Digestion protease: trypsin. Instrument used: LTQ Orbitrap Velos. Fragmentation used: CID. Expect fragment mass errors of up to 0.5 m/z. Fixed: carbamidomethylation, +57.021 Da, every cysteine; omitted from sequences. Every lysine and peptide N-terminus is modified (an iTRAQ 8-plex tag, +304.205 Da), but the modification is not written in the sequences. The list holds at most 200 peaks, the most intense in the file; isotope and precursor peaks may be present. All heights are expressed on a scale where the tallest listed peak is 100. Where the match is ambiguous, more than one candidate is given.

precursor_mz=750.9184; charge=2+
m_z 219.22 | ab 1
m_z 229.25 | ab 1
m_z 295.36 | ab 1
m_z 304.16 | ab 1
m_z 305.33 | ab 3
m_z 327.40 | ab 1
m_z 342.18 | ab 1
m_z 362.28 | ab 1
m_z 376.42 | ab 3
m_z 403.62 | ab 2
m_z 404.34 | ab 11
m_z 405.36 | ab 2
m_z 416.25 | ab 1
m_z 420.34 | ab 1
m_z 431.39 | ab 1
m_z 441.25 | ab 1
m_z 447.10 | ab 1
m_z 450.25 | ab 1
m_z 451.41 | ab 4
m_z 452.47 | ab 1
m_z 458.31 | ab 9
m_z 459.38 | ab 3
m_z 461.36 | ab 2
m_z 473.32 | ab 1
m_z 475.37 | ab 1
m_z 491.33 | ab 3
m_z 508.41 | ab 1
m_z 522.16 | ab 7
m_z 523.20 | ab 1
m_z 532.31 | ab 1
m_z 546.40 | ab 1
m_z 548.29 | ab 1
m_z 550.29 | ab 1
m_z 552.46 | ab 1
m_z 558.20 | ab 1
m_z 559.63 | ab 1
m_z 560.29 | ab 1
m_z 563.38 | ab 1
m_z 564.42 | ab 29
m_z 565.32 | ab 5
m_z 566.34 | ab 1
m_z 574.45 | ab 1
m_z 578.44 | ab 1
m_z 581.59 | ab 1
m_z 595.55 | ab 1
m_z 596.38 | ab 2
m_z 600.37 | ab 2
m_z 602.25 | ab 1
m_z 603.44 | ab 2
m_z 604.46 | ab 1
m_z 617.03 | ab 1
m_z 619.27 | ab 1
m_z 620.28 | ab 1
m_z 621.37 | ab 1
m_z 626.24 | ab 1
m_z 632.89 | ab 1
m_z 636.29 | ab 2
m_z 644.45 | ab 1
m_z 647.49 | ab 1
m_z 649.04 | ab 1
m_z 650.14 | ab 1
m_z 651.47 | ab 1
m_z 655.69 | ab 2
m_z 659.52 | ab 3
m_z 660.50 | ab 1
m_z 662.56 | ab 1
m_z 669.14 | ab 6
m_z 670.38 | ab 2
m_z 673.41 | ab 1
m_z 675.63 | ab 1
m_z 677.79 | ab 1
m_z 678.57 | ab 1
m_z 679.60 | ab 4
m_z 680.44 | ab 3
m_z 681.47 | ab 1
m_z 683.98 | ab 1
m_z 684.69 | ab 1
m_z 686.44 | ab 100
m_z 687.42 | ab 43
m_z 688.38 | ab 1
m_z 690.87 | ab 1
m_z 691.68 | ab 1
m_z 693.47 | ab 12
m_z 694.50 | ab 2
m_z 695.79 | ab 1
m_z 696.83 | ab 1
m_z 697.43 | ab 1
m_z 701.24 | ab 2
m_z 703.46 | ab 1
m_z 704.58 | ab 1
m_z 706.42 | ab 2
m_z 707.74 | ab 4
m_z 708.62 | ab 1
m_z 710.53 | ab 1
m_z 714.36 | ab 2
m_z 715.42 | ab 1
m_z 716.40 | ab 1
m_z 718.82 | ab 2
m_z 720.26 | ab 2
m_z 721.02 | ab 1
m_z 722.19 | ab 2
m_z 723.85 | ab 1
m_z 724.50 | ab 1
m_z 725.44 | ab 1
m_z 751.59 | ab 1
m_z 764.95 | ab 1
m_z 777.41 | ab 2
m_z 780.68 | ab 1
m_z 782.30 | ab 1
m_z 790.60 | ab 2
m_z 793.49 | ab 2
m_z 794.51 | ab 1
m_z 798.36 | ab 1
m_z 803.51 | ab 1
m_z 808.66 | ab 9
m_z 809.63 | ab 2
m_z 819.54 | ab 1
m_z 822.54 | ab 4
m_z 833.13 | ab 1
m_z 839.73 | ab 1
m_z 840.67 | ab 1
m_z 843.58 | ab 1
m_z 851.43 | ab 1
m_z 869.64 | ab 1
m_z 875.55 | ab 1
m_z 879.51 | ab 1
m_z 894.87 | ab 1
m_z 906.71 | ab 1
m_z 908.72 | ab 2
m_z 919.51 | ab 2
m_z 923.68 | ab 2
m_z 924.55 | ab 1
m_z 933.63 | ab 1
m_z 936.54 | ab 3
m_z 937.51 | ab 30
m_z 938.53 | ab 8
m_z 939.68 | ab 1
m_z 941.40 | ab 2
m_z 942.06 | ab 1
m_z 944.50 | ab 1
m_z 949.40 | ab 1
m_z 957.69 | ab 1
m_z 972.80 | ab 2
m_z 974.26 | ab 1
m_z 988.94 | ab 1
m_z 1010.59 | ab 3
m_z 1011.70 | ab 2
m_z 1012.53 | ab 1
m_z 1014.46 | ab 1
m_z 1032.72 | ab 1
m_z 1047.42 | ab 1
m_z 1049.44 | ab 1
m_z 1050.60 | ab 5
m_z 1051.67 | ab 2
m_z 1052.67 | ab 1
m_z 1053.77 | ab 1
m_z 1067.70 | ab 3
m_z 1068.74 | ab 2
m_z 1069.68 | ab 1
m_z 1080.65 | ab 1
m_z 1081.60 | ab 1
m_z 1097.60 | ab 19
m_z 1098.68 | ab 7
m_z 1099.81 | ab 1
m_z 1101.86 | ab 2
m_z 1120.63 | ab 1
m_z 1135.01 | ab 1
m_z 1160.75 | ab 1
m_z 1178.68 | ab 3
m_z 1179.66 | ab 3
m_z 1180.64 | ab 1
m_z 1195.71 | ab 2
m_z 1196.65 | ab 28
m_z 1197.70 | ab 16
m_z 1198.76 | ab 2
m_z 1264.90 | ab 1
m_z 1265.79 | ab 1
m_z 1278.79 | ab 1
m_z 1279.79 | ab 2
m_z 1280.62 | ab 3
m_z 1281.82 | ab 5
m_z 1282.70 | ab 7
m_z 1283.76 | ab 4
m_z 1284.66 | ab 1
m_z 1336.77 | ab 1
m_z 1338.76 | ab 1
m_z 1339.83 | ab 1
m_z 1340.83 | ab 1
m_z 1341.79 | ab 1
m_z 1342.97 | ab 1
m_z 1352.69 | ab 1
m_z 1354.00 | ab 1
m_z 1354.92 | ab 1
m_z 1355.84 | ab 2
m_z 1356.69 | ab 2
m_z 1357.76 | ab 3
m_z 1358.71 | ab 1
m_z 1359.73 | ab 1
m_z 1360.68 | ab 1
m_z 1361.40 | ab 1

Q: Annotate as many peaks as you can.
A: y1+ (451.41), y2+ (564.42), y3+ (679.60), y4+ (808.66), y6+ (1010.59), y7+ (1097.60), b1+ (404.34), b2+ (491.33), b4+ (693.47), b5+ (822.54), b6+ (937.51), b7+ (1050.60), a1+ (376.42), b1+ isotope (405.36), y1+ isotope (452.47), y2+ isotope (565.32), b4+ isotope (694.50), y4+ isotope (809.63), b6+ isotope (938.53), y6+ isotope (1011.70), b7+ isotope (1051.67), y7+ isotope (1098.68)

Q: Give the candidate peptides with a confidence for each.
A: VSSDEDLK
Confidence: 99%

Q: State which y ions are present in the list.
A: y1, y2, y3, y4, y6 and y7.

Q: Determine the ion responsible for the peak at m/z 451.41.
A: m/z 451.41 is assigned as y1+, that is, the last residue (K), charge 1+.